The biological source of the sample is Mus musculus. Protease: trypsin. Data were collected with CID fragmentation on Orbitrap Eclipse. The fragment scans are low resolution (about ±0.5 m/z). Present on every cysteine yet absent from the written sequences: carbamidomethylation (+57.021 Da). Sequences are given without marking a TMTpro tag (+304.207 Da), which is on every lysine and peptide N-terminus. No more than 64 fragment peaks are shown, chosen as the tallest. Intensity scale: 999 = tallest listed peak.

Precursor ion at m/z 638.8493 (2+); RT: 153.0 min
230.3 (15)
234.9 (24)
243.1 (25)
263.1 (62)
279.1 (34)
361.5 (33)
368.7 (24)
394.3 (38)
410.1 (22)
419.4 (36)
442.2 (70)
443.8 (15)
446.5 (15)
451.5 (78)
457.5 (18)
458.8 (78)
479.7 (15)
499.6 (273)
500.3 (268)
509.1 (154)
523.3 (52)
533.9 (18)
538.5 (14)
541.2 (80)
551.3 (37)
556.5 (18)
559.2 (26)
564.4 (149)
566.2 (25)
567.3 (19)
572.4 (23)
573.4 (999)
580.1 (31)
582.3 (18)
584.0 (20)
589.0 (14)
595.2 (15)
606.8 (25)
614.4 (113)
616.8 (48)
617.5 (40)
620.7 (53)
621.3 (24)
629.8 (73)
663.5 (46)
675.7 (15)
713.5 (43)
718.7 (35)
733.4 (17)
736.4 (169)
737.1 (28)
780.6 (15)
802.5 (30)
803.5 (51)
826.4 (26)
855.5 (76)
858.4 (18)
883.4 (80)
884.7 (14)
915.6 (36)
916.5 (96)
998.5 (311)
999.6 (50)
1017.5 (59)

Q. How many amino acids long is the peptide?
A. Residue count: 8.

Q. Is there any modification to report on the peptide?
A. No, none to report.

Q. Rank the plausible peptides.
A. NFGLFDFL, probability 0.98

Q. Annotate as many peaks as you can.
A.
| m/z | ion |
|---|---|
| 279.1 | y2 |
| 394.3 | y3 |
| 541.2 | y4 |
| 419.4 | b1 |
| 566.2 | b2 |
| 736.4 | b4 |
| 883.4 | b5 |
| 998.5 | b6 |
| 523.3 | y4-H2O |
| 855.5 | a5 |
| 999.6 | b6 isotope |

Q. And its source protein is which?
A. Dishevelled segment polarity protein 3 (Dvl3, E9Q967), residues 711 to 718.

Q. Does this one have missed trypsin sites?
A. No site was missed.